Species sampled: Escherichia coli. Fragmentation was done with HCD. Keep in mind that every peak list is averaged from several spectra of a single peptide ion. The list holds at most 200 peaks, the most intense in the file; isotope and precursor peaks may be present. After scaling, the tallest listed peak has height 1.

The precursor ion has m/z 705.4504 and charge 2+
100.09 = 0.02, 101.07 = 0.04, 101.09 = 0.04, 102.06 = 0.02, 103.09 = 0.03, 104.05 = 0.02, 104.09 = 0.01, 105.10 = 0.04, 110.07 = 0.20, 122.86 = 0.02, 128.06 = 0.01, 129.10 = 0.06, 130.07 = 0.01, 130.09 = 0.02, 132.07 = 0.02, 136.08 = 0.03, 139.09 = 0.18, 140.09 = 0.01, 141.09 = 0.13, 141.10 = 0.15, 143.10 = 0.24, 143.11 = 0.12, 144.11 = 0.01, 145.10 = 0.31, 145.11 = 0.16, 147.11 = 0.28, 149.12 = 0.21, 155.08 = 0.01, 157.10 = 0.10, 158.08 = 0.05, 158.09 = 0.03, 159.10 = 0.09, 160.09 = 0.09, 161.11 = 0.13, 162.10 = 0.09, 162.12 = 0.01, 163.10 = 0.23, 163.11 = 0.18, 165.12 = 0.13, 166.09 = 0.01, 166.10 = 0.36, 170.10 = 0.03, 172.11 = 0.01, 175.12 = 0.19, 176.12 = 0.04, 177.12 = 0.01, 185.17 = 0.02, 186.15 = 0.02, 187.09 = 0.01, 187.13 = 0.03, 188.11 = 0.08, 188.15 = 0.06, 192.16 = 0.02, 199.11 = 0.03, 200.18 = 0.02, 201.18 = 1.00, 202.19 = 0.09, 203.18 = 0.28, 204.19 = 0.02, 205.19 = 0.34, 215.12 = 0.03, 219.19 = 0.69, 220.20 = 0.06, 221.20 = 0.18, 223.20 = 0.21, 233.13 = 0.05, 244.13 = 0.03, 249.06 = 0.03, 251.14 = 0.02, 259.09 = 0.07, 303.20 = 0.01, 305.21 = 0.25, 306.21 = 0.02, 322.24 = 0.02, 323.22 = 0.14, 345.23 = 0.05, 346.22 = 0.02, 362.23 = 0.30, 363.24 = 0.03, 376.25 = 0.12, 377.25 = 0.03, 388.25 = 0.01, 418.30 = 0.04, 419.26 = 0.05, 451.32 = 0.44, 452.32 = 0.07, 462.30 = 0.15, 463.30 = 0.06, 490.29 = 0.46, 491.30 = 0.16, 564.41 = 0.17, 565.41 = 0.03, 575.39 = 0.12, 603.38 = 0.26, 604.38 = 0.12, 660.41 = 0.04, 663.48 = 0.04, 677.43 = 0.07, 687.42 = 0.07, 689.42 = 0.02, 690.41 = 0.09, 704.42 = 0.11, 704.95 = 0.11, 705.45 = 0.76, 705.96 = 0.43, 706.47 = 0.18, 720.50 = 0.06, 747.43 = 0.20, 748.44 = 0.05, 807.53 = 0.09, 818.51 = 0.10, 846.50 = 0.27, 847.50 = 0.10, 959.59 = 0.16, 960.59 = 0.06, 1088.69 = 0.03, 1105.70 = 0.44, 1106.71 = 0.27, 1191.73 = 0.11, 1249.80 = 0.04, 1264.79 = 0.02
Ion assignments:
* 451.32 = y1
* 564.41 = y2
* 663.48 = y3
* 720.50 = y4
* 807.53 = y5
* 362.23 = b1
* 490.29 = b2
* 603.38 = b3
* 690.41 = b4
* 747.43 = b5
* 846.50 = b6
* 959.59 = b7
* 462.30 = a2
* 575.39 = a3
* 818.51 = a6
* 705.45 = prec(2+)
* 244.13 = int. SGV
* 101.07 = imm(Q)
* 305.21 = tag ion
* 306.21 = tag ion iso1
* 363.24 = b1 iso1
* 452.32 = y1 iso1
* 463.30 = a2 iso1
* 491.30 = b2 iso1
* 565.41 = y2 iso1
* 604.38 = b3 iso1
* 705.96 = prec(2+) iso1
* 706.47 = prec(2+) iso2
* 748.44 = b5 iso1
* 847.50 = b6 iso1
* 960.59 = b7 iso1
Call: [iTRAQ8plex]-GQLSGVIK[iTRAQ8plex], secure, 99%
Molecular formula: C49[13C]14H112N16[15N]2O17; Calculated mass: 1408.8863 Da; Protein: Periplasmic chaperone PpiD (ppiD, P0ADY1); Protein positions: 336-343; Species: Escherichia coli; Order not shown by the fragments: none